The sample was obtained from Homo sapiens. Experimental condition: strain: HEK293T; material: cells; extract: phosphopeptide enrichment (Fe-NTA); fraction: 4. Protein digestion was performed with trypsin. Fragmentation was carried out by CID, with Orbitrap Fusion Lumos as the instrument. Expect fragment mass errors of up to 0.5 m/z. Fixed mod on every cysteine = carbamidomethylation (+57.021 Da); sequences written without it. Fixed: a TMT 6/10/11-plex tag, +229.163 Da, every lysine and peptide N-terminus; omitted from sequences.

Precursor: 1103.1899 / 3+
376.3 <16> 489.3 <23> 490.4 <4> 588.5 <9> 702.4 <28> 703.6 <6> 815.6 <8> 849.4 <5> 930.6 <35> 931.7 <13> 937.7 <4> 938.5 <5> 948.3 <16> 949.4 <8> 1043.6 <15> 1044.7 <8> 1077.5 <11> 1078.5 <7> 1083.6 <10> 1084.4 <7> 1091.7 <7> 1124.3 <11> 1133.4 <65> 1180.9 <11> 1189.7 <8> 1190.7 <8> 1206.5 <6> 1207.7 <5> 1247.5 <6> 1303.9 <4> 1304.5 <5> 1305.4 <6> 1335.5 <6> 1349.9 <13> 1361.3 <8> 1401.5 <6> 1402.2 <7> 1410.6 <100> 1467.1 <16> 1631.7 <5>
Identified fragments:
376.3	y1
489.3	y2
588.5	y3
815.6	y5
930.6	y6
1043.6	y7
849.4	b5
948.3	b6
1077.5	b7
1206.5	b8
1335.5	b9
1631.7	b11
1133.4	b16++
1189.7	b17++
1247.5	b18++
1410.6	b21++
1467.1	b22++
1361.3	b21-H3PO4++
702.4	y4 or b4
1124.3	b16-H2O++ or b16-NH3++
490.4	y2 M+1
931.7	y6 M+1
949.4	b6 M+1
1044.7	y7 M+1
1078.5	b7 M+1
First choice: VDEEFVEEET(ph)DNEENFIDLNVLK [secure]
Mods: phosphorylation on T10
Chemical formula: C136[13C]8H222N29[15N]2O55P
Theoretical neutral mass: 3306.5474 Da
Explained intensity: 81%
Bonds covered: 12 of 22
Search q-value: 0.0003
Protein match: Intraflagellar transport protein 57 homolog (IFT57, Q9NWB7)
Location: 190-212
Protein's organism: Homo sapiens